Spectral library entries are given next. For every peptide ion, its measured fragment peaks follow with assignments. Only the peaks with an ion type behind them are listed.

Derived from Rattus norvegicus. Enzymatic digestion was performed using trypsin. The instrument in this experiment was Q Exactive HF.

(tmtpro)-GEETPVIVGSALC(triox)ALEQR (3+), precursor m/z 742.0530
> peak 1186.663 24 <b9>
> peak 1129.643 83 <b8>
> peak 1095.510 18 <y10>
> peak 1030.574 348 <b7>
> peak 1002.581 29 <a7>
> peak 917.489 1000 <b6>
> peak 899.479 38 <b6-H2O>
> peak 889.495 135 <a6>
> peak 880.418 20 <y7>
> peak 818.421 135 <b5>
> peak 800.410 176 <b5-H2O>
> peak 790.425 21 <a5>
> peak 767.335 72 <y6>
> peak 721.369 823 <b4>
> peak 703.358 456 <b4-H2O>
> peak 693.374 45 <a4>
> peak 620.321 179 <b3>
> peak 616.341 417 <y5>
> peak 599.313 19 <y5-NH3>
> peak 598.330 19 <y5-H2O>
> peak 545.304 567 <y4>
> peak 528.277 36 <y4-NH3>
> peak 527.293 23 <y4-H2O>
> peak 491.279 53 <b2>
> peak 432.220 596 <y3>
> peak 415.193 44 <y3-NH3>
> peak 414.210 45 <y3-H2O>
> peak 362.236 20 <b1>
> peak 329.181 20 <int. GSAL>
> peak 310.212 34 <int. PVI>
> peak 305.214 20 <tag ion>
> peak 303.177 511 <y2>
> peak 286.151 55 <y2-NH3>
> peak 285.167 16 <y2-H2O>
> peak 270.181 16 <int. IVG>
> peak 213.160 24 <int. VI>
> peak 197.128 91 <int. PV>
> peak 185.165 42 <int. VI-CO>
> peak 175.119 200 <y1>
> peak 169.133 110 <int. PV-CO>
> peak 158.092 19 <y1-NH3>
Estimated probability: 90%

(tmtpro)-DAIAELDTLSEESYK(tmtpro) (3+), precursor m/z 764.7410
> peak 1228.675 52 <b9-H2O>
> peak 1133.603 208 <b8>
> peak 1115.592 273 <b8-H2O>
> peak 1046.532 224 <y6>
> peak 1032.555 266 <b7>
> peak 959.501 98 <y5>
> peak 917.527 259 <b6>
> peak 830.458 208 <y4>
> peak 812.449 57 <y4-H2O>
> peak 804.443 1000 <b5>
> peak 701.416 331 <y3>
> peak 675.400 486 <b4>
> peak 614.384 286 <y2>
> peak 604.363 400 <b3>
> peak 491.279 107 <b2>
> peak 451.320 743 <y1>
> peak 429.199 48 <int. AELD>
> peak 420.242 78 <b1>
> peak 305.215 148 <tag ion>
> peak 217.082 108 <int. DT>
> peak 201.087 90 <int. AE>
> peak 136.076 114 <imm Y>
Estimated probability: 99%

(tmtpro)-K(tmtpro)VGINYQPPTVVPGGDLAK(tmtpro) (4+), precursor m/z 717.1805
> peak 1806.077 19 <b11>
> peak 1788.062 28 <b11-H2O>
> peak 1778.084 12 <a11>
> peak 1707.008 51 <b10>
> peak 1688.993 65 <b10-H2O>
> peak 1508.909 32 <b8>
> peak 1411.855 1000 <b7>
> peak 1394.831 28 <b7-NH3>
> peak 1383.860 170 <a7>
> peak 1283.797 217 <b6>
> peak 1255.801 56 <a6>
> peak 1120.733 192 <b5>
> peak 1060.631 19 <y8>
> peak 1006.690 70 <b4>
> peak 978.695 18 <a4>
> peak 961.563 368 <y7>
> peak 943.553 14 <y7-H2O>
> peak 893.606 31 <b3>
> peak 864.510 69 <y6>
> peak 836.585 26 <b2>
> peak 807.490 32 <y5>
> peak 750.468 20 <y4>
> peak 737.518 33 <b1>
> peak 635.441 55 <y3>
> peak 522.357 166 <y2>
> peak 511.251 12 <int. PGGDLA>
> peak 494.297 77 <int. PPTVV>
> peak 451.320 138 <y1>
> peak 440.214 23 <int. PGGDL>
> peak 395.229 93 <int. PPTV>
> peak 327.130 106 <int. PGGD>
> peak 305.214 16 <tag ion>
> peak 296.161 64 <int. PPT>
> peak 278.151 83 <int. PPT-H2O>
> peak 212.103 22 <int. PGG>
> peak 155.081 20 <int. PG>
> peak 136.076 28 <imm Y>
Estimated probability: 99%

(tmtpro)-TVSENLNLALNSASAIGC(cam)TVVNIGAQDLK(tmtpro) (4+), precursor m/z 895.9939
> peak 1772.944 50 <b15-NH3>
> peak 1700.904 42 <b14-H2O>
> peak 1678.912 43 <y13>
> peak 1614.877 44 <b13-NH3>
> peak 1560.856 207 <b12>
> peak 1542.839 93 <b12-H2O>
> peak 1473.825 47 <b11>
> peak 1359.783 216 <b10>
> peak 1261.744 159 <y9>
> peak 1246.696 577 <b9>
> peak 1229.672 175 <b9-NH3>
> peak 1175.659 1000 <b8>
> peak 1162.675 262 <y8>
> peak 1158.633 135 <b8-NH3>
> peak 1145.653 55 <y8-NH3>
> peak 1062.575 637 <b7>
> peak 1048.633 168 <y7>
> peak 1045.549 134 <b7-NH3>
> peak 948.532 590 <b6>
> peak 935.548 797 <y6>
> peak 920.537 48 <a6>
> peak 918.524 41 <y6-NH3>
> peak 878.527 143 <y5>
> peak 835.448 522 <b5>
> peak 817.435 50 <b5-H2O>
> peak 807.492 212 <y4>
> peak 790.464 64 <y4-NH3>
> peak 789.480 47 <y4-H2O>
> peak 721.406 212 <b4>
> peak 703.394 48 <b4-H2O>
> peak 679.431 321 <y3>
> peak 592.363 109 <b3>
> peak 564.404 321 <y2>
> peak 505.331 163 <b2>
> peak 451.320 511 <y1>
> peak 406.262 41 <b1>
> peak 299.171 41 <int. NLA>
> peak 228.134 138 <int. NL>
> peak 202.082 46 <int. NS>
> peak 200.139 77 <int. NL-CO>
Estimated probability: 99%